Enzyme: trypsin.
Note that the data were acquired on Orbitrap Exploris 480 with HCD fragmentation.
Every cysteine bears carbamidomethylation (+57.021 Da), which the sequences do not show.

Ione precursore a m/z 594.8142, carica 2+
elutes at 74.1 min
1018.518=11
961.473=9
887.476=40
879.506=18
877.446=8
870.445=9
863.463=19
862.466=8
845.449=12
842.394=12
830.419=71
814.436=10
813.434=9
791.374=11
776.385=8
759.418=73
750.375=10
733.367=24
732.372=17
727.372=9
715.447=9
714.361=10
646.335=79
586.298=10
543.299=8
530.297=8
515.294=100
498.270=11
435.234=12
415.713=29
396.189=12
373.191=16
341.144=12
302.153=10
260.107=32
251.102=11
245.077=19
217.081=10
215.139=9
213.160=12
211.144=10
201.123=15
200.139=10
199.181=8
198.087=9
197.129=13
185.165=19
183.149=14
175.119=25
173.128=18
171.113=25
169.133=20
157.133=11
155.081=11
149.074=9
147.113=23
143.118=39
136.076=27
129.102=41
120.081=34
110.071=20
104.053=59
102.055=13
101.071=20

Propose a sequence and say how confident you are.
GLMQLMPATAR (very high)

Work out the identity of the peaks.
immonium Q 101.071, immonium M 104.053, a2 143.118, b2 171.113, y1 175.119, b3 302.153, internal LMQ 373.191, y8-H2O^2 435.234, y5-NH3 498.270, y5 515.294, b5 543.299, parent-NH3^2 586.298, y6 646.335, y7 759.418, y8-NH3 870.445, y8 887.476, y9 1018.518

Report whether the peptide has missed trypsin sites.
It has none.

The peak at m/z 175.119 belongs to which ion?
The signal at m/z 175.119 is annotated y1: the last residue (R), charge 1+.